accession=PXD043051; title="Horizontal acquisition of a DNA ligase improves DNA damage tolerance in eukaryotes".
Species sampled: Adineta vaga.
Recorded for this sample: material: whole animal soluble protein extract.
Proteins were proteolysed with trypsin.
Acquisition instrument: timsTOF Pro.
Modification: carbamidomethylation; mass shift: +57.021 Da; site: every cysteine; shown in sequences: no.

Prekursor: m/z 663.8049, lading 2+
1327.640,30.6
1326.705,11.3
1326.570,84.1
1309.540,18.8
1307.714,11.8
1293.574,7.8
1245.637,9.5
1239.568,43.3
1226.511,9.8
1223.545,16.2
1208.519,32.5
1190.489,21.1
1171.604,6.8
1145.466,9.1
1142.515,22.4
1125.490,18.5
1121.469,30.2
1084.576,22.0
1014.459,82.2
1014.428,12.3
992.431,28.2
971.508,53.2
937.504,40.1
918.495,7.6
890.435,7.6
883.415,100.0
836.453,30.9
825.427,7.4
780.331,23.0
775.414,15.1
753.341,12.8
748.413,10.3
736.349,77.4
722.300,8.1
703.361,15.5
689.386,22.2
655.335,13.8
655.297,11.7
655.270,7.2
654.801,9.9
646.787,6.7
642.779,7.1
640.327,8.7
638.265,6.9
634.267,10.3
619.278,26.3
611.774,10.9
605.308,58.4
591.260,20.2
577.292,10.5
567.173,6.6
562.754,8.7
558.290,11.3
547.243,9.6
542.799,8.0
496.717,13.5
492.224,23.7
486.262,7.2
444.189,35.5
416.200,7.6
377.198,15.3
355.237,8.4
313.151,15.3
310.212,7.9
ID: SPQMFMIDMAR (very strong)
Modifications: none
Monoisotopic mass: 1325.5930 Da
Explained intensity: 42%
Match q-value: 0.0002
Ions assigned:
m/z 883.415: y7
m/z 1014.459: y8
m/z 736.349: y6
m/z 605.308: y5
m/z 1239.568: y10
m/z 444.189: b4
m/z 492.224: y4
m/z 1142.515: y9
m/z 591.260: b5
m/z 1125.490: y9-NH3
m/z 377.198: y3
m/z 313.151: b3
m/z 655.297: parent-NH3^2+
m/z 611.774: y10-NH3^2+
m/z 654.801: parent-H2O^2+
m/z 562.754: y9-H2O^2+
m/z 722.300: b6